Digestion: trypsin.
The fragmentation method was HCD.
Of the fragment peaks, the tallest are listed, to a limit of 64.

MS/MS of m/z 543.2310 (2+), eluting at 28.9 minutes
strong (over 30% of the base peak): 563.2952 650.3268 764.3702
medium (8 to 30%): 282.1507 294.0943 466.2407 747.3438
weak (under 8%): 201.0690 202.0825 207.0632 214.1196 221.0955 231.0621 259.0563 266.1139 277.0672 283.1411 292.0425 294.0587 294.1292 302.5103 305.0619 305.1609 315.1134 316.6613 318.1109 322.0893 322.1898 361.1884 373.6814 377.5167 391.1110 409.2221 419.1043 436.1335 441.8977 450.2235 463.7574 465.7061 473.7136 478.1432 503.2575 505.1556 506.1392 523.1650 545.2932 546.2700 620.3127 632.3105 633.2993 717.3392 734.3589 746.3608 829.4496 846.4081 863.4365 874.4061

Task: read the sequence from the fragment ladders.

The precursor ion at m/z 543.2310 carries charge 2+, so its neutral mass is 1084.447 Da.

From the C-terminus, the y series, with water plus one proton (19.018) as its origin:
y2 322.1898: +303.1720 = a gap (could be F + R, in either order)
y3 409.2221: +87.0323 = S
y4 466.2407: +57.0186 = G
y5 563.2952: +97.0545 = P
y6 650.3268: +87.0316 = S
y7 764.3702: +114.0434 = N
y8 863.4365: +99.0663 = V
Subtracting the last y ion from MH+: 222.02 = C(+119.00)

b series from the N-terminal end, starting value H+ (1.007):
b? 322.0893: +321.0820 = a gap that this step does not resolve
b? 436.1335: +114.0442 = N
b? 523.1650: +87.0315 = S

That gives C(cys)VNSPGS[303.1720 Da]; these steps do not settle the rest.

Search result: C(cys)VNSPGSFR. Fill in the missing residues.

FR weighs 303.170, for the gap of 303.1720.
Calculated mass 1084.443 Da; observed 1084.447 Da.

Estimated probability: 0.90
Fragment matches:
ion	m/z
int. NS	202.0825
int. VN	214.1196
y(5)++	282.1507
a(2)	294.0943
y(2)-NH3	305.1609
y(6)-H2O++	316.6613
b(2)	322.0893
y(2)	322.1898
y(7)-H2O++	373.6814
y(3)	409.2221
b(3)-NH3	419.1043
b(3)	436.1335
y(4)	466.2407
b(4)-H2O	505.1556
b(4)-NH3	506.1392
b(4)	523.1650
y(5)-NH3	546.2700
y(5)	563.2952
y(6)-H2O	632.3105
y(6)-NH3	633.2993
y(6)	650.3268
y(7)-H2O	746.3608
y(7)-NH3	747.3438
y(7)	764.3702
y(8)-NH3	846.4081
y(8)	863.4365